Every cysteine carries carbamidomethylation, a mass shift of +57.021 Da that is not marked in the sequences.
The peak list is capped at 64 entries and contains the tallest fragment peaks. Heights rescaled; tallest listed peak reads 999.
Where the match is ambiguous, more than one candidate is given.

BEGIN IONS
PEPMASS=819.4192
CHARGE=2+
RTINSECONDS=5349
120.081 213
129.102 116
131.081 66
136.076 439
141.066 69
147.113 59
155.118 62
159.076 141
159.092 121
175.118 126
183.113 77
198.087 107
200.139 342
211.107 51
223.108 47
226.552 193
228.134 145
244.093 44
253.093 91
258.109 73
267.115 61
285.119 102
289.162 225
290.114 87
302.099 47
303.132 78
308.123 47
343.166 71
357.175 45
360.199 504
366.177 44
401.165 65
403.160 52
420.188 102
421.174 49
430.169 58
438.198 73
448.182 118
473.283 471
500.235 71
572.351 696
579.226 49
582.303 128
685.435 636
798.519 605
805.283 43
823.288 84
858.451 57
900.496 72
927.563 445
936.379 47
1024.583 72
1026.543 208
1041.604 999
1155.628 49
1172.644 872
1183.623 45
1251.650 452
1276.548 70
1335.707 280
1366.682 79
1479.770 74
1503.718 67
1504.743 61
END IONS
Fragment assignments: 175.118 y1; 289.162 y3; 360.199 y4; 473.283 y5; 572.351 y6; 685.435 y7; 798.519 y8; 927.563 y9; 1041.604 y10; 1172.644 y11; 1335.707 y12; 1479.770 y14; 159.076 b2; 303.132 b4; 1024.583 y10-NH3; 1155.628 y11-NH3; 141.066 b2-H2O; 198.087 b3-H2O; 285.119 b4-H2O; 448.182 b5-H2O; 579.226 b6-H2O; 823.288 b8-NH3; 936.379 b9-NH3; 131.081 a2; 244.093 internal NE; 290.114 internal GSY-H2O; 308.123 internal GSY; 357.175 internal NEL; 136.076 imm(Y)
Candidate: GTGSYMNELIVIAGGR, probability 99%
PTMs: none
Formula: C70H116N20O23S
Monoisotopic mass: 1636.8243 Da
Intensity explained: 68%
Source protein: ABC-type Fe3+-hydroxamate transport system, periplasmic component (Ferpe_0795, H9UBL8)
Taxon: Fervidobacterium pennivorans
Observed mass: 1636.824 Da
Peptide ends: one end was not made by the enzyme
Order taken from the database: G1-T2, G3-S4

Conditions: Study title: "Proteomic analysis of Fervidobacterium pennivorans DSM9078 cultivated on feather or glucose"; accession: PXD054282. Taxonomy: Fervidobacterium pennivorans DSM 9078. Sample conditions: strain: DSM 9078; genome: CP003260. Enzymatic digestion was performed using trypsin. Measurements were performed with Orbitrap Exploris 480 as the instrument.